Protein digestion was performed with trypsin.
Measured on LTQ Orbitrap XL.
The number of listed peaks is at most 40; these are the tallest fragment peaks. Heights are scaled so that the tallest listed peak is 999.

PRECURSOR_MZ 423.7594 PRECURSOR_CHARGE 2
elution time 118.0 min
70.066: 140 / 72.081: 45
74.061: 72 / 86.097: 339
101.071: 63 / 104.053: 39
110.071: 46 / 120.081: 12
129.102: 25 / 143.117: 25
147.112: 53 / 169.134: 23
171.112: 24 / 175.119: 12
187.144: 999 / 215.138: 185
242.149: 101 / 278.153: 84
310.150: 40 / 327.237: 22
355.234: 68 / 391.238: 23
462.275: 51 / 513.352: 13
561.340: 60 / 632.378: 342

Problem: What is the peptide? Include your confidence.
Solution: TLAVALMK
Match probability: 0.99

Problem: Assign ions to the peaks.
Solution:
| m/z | ion |
|---|---|
| 72.081 | immonium V |
| 74.061 | a1 |
| 86.097 | immonium L/I |
| 104.053 | immonium M |
| 129.102 | y1-H2O |
| 143.117 | int. AV-CO |
| 147.112 | y1 |
| 171.112 | int. AV |
| 187.144 | a2 |
| 215.138 | b2 |
| 242.149 | int. AVA |
| 278.153 | y2 |
| 355.234 | int. LAVA |
| 391.238 | y3 |
| 462.275 | y4 |
| 561.340 | y5 |
| 632.378 | y6 |

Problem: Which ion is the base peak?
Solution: It is a2 at m/z 187.144: the first 2 residues (TL), charge 1+, minus CO.

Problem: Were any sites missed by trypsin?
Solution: No site was missed.

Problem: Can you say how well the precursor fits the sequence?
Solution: m/z (calc) = 423.7595; error = -0.3 ppm.

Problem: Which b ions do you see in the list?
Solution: b2.